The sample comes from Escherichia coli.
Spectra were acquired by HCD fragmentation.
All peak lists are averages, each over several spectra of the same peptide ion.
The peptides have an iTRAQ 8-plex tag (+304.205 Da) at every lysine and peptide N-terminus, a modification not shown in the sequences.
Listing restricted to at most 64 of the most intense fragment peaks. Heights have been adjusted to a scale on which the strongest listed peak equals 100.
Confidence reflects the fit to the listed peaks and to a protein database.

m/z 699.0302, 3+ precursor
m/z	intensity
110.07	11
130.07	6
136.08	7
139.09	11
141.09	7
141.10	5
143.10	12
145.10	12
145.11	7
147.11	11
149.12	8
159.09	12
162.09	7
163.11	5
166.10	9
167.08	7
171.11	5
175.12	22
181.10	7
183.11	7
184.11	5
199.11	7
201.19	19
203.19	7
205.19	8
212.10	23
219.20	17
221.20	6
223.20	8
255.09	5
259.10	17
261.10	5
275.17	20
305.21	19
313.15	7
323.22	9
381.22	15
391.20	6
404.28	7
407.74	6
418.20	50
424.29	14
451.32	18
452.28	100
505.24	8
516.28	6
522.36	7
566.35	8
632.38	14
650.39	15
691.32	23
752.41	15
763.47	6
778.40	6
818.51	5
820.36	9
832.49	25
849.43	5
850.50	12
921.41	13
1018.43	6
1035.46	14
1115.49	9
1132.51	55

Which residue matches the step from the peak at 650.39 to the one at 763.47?
The gap equals 113.08 and corresponds to leucine or isoleucine (L/I), which has a residue mass of 113.08.

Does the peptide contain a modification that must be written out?
No.

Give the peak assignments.
y1 +R 175.12, y3 +SE 391.20, y4 +N 505.24, y5 +W 691.32, y6 +E 820.36, y7 +T 921.41, y8 +N 1035.46, y9 +P 1132.51, b1 +F 452.28, b3 +PT 650.39, b4 +L 763.47, b5 +S 850.50, y8-17 1018.43, y9-17 1115.49, b3-18 632.38, b5-18 832.49, a1 424.29, internal PT-28 171.11, internal PT-18 181.10, internal PN-28 184.11, internal PT 199.11, internal PN 212.10, internal PNT 313.15, imm. W 159.09, cleaved tag 305.21

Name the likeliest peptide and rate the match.
  FPTLSLPNTEWNSER (confidence 99%)